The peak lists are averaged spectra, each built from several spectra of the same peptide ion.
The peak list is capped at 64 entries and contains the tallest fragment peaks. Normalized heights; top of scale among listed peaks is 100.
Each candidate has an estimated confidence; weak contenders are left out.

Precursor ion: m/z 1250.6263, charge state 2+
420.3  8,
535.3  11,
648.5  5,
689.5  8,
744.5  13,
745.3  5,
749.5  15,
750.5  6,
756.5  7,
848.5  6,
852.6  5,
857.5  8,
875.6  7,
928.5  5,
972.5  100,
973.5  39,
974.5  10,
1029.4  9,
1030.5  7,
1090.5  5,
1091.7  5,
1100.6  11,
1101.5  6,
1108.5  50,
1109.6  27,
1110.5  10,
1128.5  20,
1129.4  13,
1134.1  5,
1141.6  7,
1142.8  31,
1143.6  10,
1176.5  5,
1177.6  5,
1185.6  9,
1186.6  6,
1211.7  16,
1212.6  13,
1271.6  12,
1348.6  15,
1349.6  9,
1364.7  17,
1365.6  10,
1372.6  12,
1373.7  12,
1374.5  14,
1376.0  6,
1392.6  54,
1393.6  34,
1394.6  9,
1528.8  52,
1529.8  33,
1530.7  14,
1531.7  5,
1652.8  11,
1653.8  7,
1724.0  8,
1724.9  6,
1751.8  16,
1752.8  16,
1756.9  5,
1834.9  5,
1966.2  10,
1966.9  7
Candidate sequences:
#1 TDREIELDGVTYPYVTIDVSSK, near certain
Calculated mass: 2499.2381 Da; Backbone bonds with an ion: 14 of 21; Species: Escherichia coli
Annotated peaks: {"420.3": "y4", "535.3": "y5 +D", "648.5": "y6 +I", "749.5": "y7 +T", "848.5": "y8 +V", "1108.5": "y10 +PY", "1271.6": "y11 +Y", "1372.6": "y12 +T", "1528.8": "y14 +GV", "1756.9": "y16 +LD", "1142.8": "y20²⁺", "744.5": "b6", "857.5": "b7 +L", "972.5": "b8 +D", "1029.4": "b9 +G", "1128.5": "b10 +V", "1392.6": "b12 +TY", "1652.8": "b14 +PY", "1751.8": "b15 +V", "1177.6": "b21²⁺", "1091.7": "y10-NH3", "1211.7": "b11-H2O", "1374.5": "b12-H2O", "1834.9": "b16-H2O", "1100.6": "a10", "1364.7": "a12", "750.5": "y7 isotope", "973.5": "b8 isotope", "1030.5": "b9 isotope", "1109.6": "y10 isotope", "1129.4": "b10 isotope", "1373.7": "y12 isotope", "1393.6": "b12 isotope", "1529.8": "y14 isotope", "1653.8": "b14 isotope", "1752.8": "b15 isotope"}

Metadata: Biological source: Escherichia coli. Fragmentation used: CID. Fragment tolerance: 0.5 m/z.